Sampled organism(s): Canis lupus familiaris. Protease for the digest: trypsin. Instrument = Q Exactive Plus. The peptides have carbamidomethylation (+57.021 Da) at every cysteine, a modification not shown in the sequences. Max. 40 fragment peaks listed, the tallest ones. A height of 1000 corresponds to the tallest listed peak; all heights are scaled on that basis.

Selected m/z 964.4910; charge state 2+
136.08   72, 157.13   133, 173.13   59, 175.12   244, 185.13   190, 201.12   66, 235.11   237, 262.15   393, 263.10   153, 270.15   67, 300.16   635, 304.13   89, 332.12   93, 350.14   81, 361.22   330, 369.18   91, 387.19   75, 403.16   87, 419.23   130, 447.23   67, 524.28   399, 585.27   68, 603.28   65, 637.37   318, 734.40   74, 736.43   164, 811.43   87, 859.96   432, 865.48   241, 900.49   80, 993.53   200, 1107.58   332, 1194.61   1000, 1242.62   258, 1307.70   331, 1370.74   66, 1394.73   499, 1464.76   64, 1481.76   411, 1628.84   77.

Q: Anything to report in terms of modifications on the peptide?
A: No, there is none to report.

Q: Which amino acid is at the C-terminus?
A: Arginine, symbol R.

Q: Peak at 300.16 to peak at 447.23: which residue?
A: Peak-to-peak difference 147.07; matches phenylalanine (F), residue mass 147.07.

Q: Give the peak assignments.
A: Imm-Y (136.08), a(2) (157.13), int(SL-CO) (173.13), y(1) (175.12), b(2) (185.13), int(SL) (201.12), int(FS) (235.11), y(2) (262.15), int(DF) (263.10), b(3) (300.16), int(DFS-H2O) (332.12), int(DFS) (350.14), y(3) (361.22), a(4) (419.23), b(4) (447.23), y(4) (524.28), b(6)-H2O (603.28), y(5) (637.37), y(6) (736.43), y(7) (865.48), y(8) (993.53), y(9) (1107.58), y(10) (1194.61), y(11) (1307.70), y(12) (1394.73), y(13) (1481.76), y(14) (1628.84)

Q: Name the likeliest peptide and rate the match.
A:
1. LADFSSLSNQEVLYVSR (confident)

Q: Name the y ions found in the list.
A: y1, y2, y3, y4, y5, y6, y7, y8, y9, y10, y11, y12, y13 and y14.

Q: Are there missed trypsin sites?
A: Zero.